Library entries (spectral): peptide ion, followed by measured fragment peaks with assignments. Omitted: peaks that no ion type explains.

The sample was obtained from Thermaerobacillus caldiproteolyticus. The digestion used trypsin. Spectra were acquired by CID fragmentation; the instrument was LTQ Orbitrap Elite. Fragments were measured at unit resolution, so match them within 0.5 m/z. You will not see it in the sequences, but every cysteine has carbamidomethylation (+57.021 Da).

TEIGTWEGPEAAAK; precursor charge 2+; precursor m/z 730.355
1229.55 [133] y12
1117.51 [199] y11 isotope
1116.53 [461] y11
1059.50 [172] y10
959.47 [199] y9 isotope
958.42 [456] y9
818.39 [295] b7 isotope
817.28 [590] b7
800.36 [174] b7-H2O isotope
799.37 [477] b7-H2O
773.32 [168] y8 isotope
772.34 [592] y8
721.46 [413] precursor-H2O^2
688.36 [179] b6
670.28 [267] b6-H2O
644.33 [267] y7 isotope
643.35 [999] y7
615.42 [828] y12^2
586.32 [143] y6
569.20 [266] y6-NH3
530.23 [131] y10^2
231.02 [142] b2
Confidence: 0.99

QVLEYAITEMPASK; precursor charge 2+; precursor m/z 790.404
1353.74 [167] y12 isotope
1352.74 [225] y12
1239.63 [129] y11
1179.62 [113] b10 isotope
1178.59 [223] b10
1160.58 [134] b10-H2O
1111.61 [115] y10 isotope
1110.63 [290] y10
1047.49 [106] b9
1030.59 [181] b9-NH3
1029.54 [98] b9-H2O
948.53 [173] y9 isotope
947.48 [397] y9
876.44 [323] y8
817.49 [150] b7
781.55 [999] precursor-H2O^2
764.40 [167] y7 isotope
763.37 [699] y7
704.40 [92] b6
688.43 [125] b6-NH3 isotope
687.40 [305] b6-NH3
662.37 [225] y6
644.22 [131] y6-H2O
616.31 [226] b5-NH3
533.26 [252] y5
402.21 [377] y4
Confidence: 0.99

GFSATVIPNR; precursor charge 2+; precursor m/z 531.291
857.45 [65] y8
770.46 [70] y7
699.44 [263] y6
677.20 [71] b7 isotope
676.30 [380] b7
658.34 [267] b7-H2O
598.37 [268] y5
563.30 [303] b6
545.26 [278] b6-H2O
522.28 [999] precursor-H2O^2
500.25 [92] y4 isotope
499.30 [588] y4
481.23 [66] y4-H2O
446.21 [83] b5-H2O
429.41 [68] y8^2
386.17 [675] y3
Confidence: 0.99

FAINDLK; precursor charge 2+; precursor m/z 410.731
673.42 [166] y6
603.37 [279] y5 isotope
602.42 [999] y5
562.30 [60] b5 isotope
561.32 [250] b5
544.31 [24] b5-NH3
490.35 [40] y4 isotope
489.30 [161] y4
332.17 [45] b3
260.18 [261] y2
242.12 [23] y2-H2O
219.07 [302] b2
191.07 [206] a2
147.07 [30] y1
Confidence: 0.99